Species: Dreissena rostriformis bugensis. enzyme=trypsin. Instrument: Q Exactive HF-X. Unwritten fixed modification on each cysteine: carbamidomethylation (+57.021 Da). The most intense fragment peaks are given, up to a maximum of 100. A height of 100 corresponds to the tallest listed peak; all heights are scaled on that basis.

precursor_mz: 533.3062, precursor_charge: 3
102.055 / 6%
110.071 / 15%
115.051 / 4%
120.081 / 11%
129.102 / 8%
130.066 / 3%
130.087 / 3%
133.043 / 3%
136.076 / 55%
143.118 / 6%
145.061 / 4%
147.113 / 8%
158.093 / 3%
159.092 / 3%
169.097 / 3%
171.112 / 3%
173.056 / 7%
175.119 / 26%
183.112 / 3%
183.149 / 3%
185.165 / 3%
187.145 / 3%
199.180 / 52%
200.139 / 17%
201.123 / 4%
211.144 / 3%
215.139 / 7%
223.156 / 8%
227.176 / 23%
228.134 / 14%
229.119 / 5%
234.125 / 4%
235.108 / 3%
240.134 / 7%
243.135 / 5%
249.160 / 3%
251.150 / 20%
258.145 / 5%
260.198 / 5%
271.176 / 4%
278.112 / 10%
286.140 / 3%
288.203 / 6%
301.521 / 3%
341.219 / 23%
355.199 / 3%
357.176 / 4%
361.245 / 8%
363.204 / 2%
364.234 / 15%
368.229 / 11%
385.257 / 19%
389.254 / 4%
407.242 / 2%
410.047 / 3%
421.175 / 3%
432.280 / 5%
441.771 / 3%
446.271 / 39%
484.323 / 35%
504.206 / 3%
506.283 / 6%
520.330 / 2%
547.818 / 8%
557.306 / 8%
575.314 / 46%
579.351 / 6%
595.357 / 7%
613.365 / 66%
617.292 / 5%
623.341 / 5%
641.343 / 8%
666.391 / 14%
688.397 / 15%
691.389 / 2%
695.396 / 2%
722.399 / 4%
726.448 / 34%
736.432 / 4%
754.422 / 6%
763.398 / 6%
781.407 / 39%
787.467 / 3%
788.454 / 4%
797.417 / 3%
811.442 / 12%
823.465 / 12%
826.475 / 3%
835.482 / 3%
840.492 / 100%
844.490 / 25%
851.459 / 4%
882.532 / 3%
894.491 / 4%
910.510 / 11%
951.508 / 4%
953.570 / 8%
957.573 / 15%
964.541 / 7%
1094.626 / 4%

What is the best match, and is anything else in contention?
- GGYILHIGVIEGTLR (prob. 0.99)

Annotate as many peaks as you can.
102.055 imm E
110.071 imm H
115.051 b2
136.076 imm Y
158.093 y1-NH3
175.119 y1
271.176 y2-NH3
278.112 b3
288.203 y2
364.234 int(ILH)
389.254 y3
407.242 int(HIGV)
446.271 y4
547.818 y10++
557.306 y5-H2O
575.314 y5
595.357 y11-H2O++
641.343 b6
688.397 y6
754.422 b7
787.467 y7
811.442 b8
826.475 y8-H2O
844.490 y8
910.510 b9
957.573 y9
1094.626 y10
Likely interfering peptide: LLNIEVPLR, charge 2, m/z 533.84; its peaks: b2 227.176, b3 341.219, y3 385.257, y4 484.323, y5 613.365, y6 726.448, y7 840.492, y8 953.570